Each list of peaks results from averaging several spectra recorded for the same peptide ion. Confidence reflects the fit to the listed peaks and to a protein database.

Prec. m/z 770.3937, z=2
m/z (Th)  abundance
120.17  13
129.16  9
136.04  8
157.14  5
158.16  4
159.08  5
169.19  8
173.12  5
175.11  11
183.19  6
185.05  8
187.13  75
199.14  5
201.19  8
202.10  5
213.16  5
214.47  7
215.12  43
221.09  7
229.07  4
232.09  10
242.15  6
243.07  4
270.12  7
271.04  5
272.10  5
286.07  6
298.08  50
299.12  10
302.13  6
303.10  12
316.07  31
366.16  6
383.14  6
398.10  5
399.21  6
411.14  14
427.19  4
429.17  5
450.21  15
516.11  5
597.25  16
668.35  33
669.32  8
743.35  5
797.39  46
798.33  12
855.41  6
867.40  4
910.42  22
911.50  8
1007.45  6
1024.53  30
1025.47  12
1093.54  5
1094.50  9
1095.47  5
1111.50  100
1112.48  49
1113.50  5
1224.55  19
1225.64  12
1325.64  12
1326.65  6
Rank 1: DVTISNLEAFFAGR
ID confidence: 0.99
Competing matches: nothing close
Modifications: none
Stretches of unproven order: D1-V2
Fragment matches:
175.11	y1
232.09	y2
303.10	y3
450.21	y4
597.25	y5
668.35	y6
797.39	y7
399.21	y7++
910.42	y8
1024.53	y9
1111.50	y10
1224.55	y11
1325.64	y12
215.12	b2
316.07	b3
429.17	b4
516.11	b5
743.35	b7
157.14	y1-H2O
286.07	y3-NH3
1007.45	y9-NH3
1093.54	y10-H2O
1094.50	y10-NH3
298.08	b3-H2O
411.14	b4-H2O
855.41	b8-NH3
187.13	a2
120.17	immonium F
669.32	y6 13C
798.33	y7 13C
911.50	y8 13C
1025.47	y9 13C
1095.47	y10-NH3 13C
1112.48	y10 13C
1225.64	y11 13C
1326.65	y12 13C

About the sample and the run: The sample comes from Zea mays. Fragmentation was carried out by HCD. Fragments were measured at unit resolution, so match them within 0.5 m/z.